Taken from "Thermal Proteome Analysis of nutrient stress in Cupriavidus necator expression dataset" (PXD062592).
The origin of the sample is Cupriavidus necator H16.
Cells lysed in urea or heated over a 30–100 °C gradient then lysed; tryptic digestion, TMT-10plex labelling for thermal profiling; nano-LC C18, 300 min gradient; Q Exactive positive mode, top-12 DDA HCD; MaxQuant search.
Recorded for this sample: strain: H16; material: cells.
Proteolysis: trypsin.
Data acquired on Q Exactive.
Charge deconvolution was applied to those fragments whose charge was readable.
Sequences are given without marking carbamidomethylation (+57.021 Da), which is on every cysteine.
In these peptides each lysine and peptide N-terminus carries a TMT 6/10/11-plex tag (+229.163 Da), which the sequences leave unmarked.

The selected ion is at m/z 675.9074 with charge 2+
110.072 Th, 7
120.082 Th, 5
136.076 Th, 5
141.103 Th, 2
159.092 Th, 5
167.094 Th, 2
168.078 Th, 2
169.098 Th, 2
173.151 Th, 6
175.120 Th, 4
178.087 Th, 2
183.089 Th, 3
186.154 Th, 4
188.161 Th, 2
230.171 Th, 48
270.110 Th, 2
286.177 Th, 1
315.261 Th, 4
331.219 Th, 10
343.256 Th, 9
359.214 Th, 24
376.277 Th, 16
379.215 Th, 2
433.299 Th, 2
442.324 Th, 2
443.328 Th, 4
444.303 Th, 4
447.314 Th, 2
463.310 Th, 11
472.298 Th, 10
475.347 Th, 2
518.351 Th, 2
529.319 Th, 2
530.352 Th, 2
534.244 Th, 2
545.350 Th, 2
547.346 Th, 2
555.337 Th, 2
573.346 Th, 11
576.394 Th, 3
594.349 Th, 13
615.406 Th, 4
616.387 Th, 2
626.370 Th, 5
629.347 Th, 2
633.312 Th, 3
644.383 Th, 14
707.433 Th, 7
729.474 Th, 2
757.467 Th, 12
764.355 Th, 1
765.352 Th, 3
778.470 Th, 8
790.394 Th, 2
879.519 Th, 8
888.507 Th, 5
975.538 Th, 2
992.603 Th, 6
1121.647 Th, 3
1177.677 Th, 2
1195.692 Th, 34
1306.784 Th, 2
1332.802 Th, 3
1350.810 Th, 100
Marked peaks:
376.277 → y1 +K
463.310 → y2 +S
594.349 → y3 +M
707.433 → y4 +I
778.470 → y5 +A
879.519 → y6 +T
992.603 → y7 +L
359.214 → b1 +E
472.298 → b2 +L
573.346 → b3 +T
644.383 → b4 +A
757.467 → b5 +I
888.507 → b6 +M
975.538 → b7 +S
555.337 → b3-H2O
626.370 → b4-H2O
331.219 → a1
444.303 → a2
545.350 → a3
616.387 → a4
729.474 → a5
1350.810 → parent
286.177 → int(LTA)
230.171 → whole tag
Candidate: ELTAIMSK
Confidence: almost certain, 99%
Modified residues: only the fixed ones
Formula: C54[13C]8H109N11[15N]2O17S
Calculated monoisotopic mass: 1349.7994 Da
Mass error: +0.6 ppm
Backbone bonds with an ion: 7 of 7
Protein: Probable extra-cytoplasmic solute receptor (H16_A0198, Q0KF71)
Residues: 52-59
Observed mass: 1349.800 Da